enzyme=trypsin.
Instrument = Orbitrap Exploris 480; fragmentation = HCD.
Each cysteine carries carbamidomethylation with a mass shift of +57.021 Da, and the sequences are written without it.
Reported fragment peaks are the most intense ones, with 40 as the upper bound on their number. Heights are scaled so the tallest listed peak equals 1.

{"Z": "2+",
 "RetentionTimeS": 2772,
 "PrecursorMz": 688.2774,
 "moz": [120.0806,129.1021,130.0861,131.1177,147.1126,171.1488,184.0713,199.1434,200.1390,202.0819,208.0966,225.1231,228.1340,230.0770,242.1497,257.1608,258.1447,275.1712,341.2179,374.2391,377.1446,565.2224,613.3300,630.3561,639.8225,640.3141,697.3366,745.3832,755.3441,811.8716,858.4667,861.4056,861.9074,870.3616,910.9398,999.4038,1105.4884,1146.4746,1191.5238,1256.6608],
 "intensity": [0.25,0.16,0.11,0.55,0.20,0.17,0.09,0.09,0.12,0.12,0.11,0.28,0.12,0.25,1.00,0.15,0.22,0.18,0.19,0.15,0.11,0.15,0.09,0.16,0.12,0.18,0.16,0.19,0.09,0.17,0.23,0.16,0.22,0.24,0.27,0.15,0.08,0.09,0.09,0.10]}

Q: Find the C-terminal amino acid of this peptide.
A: That is lysine (K).

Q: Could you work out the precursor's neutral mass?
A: (m/z − 1.00728) × 2 = 1374.540 Da.

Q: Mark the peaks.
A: Imm-F (120.0806); y1-H2O (129.1021); y1-NH3 (130.0861); y1 (147.1126); a2 (202.0819); b2 (230.0770); b3 (377.1446); y9-NH3²⁺ (565.2224); y5 (640.3141); y7 (870.3616); y8 (999.4038); y9 (1146.4746)

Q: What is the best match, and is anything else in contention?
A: NDFEN[Deamidated]DYGWSK
How sure: 99%